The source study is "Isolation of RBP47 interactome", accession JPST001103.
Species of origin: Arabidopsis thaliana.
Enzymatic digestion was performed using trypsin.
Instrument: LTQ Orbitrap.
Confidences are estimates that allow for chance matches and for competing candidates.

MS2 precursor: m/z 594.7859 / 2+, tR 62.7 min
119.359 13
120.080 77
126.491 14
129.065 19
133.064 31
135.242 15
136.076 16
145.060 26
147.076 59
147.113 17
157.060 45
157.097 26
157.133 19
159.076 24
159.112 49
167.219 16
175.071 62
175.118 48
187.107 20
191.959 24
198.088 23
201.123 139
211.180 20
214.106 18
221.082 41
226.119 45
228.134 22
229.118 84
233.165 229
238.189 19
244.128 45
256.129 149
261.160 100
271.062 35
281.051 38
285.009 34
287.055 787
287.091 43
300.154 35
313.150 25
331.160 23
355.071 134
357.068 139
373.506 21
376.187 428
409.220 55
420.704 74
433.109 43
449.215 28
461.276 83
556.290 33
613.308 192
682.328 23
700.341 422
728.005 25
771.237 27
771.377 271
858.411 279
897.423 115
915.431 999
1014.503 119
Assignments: 175.118: y_1 +R; 409.220: y_3 +SF; 556.290: y_4 +F; 613.308: y_5 +G; 700.341: y_6 +S; 771.377: y_7 +A; 858.411: y_8 +S; 915.431: y_9 +G; 1014.503: y_10 +V; 175.071: b_2 +SS; 331.160: b_4 +VG; 682.328: y_6-H2O; 420.704: y_8-H2O^2; 897.423: y_9-H2O; 449.215: y_9-H2O^2; 157.060: b_2-H2O; 256.129: b_3-H2O; 313.150: b_4-H2O; 147.076: a_2; 145.060: int. GS; 157.097: int. VG; 159.076: int. SA; 159.112: int. SV-CO; 187.107: int. SV; 226.119: int. SVG-H2O; 244.128: int. SVG; 120.080: imm. F
Ranked matches:
1. SSVGSASGFSFR | very strong, 99%
Modifications: none | Calculated monoisotopic mass: 1187.5571 Da | Bond coverage: 9 of 11 | Observed mass: 1187.557 Da